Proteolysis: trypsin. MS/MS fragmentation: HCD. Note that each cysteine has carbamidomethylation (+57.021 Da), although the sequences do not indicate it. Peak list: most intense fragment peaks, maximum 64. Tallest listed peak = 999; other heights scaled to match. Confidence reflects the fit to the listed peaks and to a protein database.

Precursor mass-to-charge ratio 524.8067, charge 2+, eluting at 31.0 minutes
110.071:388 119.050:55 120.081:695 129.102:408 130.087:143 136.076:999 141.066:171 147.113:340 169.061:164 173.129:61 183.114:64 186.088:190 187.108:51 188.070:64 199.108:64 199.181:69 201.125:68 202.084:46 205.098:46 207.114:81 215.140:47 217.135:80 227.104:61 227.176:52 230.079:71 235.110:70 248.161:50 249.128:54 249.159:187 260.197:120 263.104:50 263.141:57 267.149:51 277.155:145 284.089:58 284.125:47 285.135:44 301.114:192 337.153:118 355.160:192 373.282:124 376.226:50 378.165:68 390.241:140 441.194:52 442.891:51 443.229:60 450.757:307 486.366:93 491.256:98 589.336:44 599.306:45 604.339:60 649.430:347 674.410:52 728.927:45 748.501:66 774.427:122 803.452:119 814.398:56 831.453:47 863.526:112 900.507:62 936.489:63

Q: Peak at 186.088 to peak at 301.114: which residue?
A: Measured gap 115.026 versus residue mass 115.027: a match to aspartate (D).

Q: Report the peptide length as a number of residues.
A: It contains 9 residues.

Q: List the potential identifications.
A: ANDVYILIK
Match confidence: 0.99

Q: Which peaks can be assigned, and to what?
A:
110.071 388 unknown
119.050 55 unknown
120.081 695 unknown
129.102 408 y1-H2O
130.087 143 y1-NH3
136.076 999 immonium Y
141.066 171 unknown
147.113 340 y1
169.061 164 b2-NH3
173.129 61 unknown
183.114 64 unknown
186.088 190 b2
187.108 51 unknown
188.070 64 unknown
199.108 64 unknown
199.181 69 unknown
201.125 68 unknown
202.084 46 unknown
205.098 46 unknown
207.114 81 unknown
215.140 47 unknown
217.135 80 unknown
227.104 61 unknown
227.176 52 unknown
230.079 71 unknown
235.110 70 unknown
248.161 50 unknown
249.128 54 unknown
249.159 187 unknown
260.197 120 y2
263.104 50 unknown
263.141 57 unknown
267.149 51 unknown
277.155 145 unknown
284.089 58 b3-NH3
284.125 47 unknown
285.135 44 unknown
301.114 192 b3
337.153 118 unknown
355.160 192 unknown
373.282 124 y3
376.226 50 int. VYI
378.165 68 int. DVY
390.241 140 int. YIL
441.194 52 unknown
442.891 51 unknown
443.229 60 unknown
450.757 307 unknown
486.366 93 y4
491.256 98 unknown
589.336 44 unknown
599.306 45 unknown
604.339 60 unknown
649.430 347 y5
674.410 52 unknown
728.927 45 unknown
748.501 66 y6
774.427 122 unknown
803.452 119 unknown
814.398 56 unknown
831.453 47 unknown
863.526 112 y7
900.507 62 unknown
936.489 63 unknown

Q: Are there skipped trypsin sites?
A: Missed cleavages: none.

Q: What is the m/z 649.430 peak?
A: Ion y5 is the peak at m/z 649.430: the last 5 residues (YILIK), charge 1+.